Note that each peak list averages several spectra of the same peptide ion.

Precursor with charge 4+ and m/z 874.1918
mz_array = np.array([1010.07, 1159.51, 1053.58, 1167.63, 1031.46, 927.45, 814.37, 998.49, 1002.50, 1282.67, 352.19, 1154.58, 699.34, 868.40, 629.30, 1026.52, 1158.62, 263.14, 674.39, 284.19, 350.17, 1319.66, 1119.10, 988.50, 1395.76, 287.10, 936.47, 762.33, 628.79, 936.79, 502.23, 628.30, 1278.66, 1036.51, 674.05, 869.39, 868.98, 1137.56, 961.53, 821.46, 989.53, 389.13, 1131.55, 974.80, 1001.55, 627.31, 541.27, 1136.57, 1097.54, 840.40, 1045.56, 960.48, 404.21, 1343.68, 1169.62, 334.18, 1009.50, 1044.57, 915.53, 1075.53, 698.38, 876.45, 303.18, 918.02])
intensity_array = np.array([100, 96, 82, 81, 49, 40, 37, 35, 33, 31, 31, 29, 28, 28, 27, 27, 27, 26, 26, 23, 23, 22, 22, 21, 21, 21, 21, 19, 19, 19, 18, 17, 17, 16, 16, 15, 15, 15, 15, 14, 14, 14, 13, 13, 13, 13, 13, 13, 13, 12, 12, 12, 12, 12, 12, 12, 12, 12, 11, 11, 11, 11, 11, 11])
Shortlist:
- GN[Deamidated]DMISHLYQPMSPSVLNLIKQVIDASHAEGK, 50%
- GNDMISHLYQPMSPSVLN[Deamidated]LIKQVIDASHAEGK, 40%
Source protein: Phosphoenolpyruvate-protein phosphotransferase (ptsI, P08839)
Ion assignments under the best match: {"y7++": 350.17, "y4": 404.21, "y5": 541.27, "y6": 628.30, "y13++": 698.38, "y7": 699.34, "y8": 814.37, "b8": 869.39, "y17++": 918.02, "y9": 927.45, "y18++": 961.53, "y19-NH3++": 1001.55, "y10-NH3": 1009.50, "y19++": 1010.07, "y10": 1026.52, "y20-H2O++": 1044.57, "y20++": 1053.58, "b30+++": 1097.54, "y21++": 1119.10, "y11-H2O": 1136.57, "y11-NH3": 1137.56, "y11": 1154.58, "y22-H2O++": 1158.62, "y22++": 1167.63, "y12": 1282.67, "y13": 1395.76}

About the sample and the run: Derived from Escherichia coli. MS/MS fragmentation: HCD.